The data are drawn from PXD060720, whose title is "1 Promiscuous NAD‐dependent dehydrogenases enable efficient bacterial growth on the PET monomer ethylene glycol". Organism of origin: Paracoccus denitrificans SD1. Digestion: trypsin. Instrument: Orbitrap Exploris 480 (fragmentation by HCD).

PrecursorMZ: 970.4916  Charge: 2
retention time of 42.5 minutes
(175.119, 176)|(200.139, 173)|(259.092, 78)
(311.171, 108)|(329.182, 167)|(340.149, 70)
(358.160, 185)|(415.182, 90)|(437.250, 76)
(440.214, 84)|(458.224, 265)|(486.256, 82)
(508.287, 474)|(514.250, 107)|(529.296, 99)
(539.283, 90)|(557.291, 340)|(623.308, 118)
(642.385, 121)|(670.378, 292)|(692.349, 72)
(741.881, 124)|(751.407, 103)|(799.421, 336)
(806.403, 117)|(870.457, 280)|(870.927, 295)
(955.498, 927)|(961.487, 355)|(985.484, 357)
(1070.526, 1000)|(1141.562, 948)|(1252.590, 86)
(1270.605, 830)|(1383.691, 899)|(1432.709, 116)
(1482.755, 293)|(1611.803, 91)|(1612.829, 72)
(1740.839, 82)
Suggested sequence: AKEEVLEAN[Deamidated]GFKDAYVR
Conf.: 0.99
Modified residues: deamidation on N9; Chemical formula: C86H134N22O29; Calculated mass: 1938.9687 Da; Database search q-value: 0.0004; Observed mass: 1938.969 Da
Peak annotations:
175.119: y(1)
200.139: b(2)
259.092: int(EE)
311.171: b(3)-H2O
329.182: b(3)
340.149: int(EEV-H2O)
358.160: int(EEV)
437.250: y(3)
440.214: b(4)-H2O
458.224: b(4)
486.256: int(KEEV)
508.287: y(4)
529.296: a(5)
539.283: b(5)-H2O
557.291: b(5)
623.308: y(5)
642.385: a(6)
670.378: b(6)
692.349: y(12)²⁺
741.881: y(13)²⁺
751.407: y(6)
799.421: b(7)
806.403: y(14)²⁺
870.457: b(8)
870.927: y(15)²⁺
955.498: y(8)
961.487: precursor-H2O²⁺
985.484: b(9)
1070.526: y(9)
1141.562: y(10)
1252.590: y(11)-H2O
1270.605: y(11)
1383.691: y(12)
1482.755: y(13)
1611.803: y(14)
1740.839: y(15)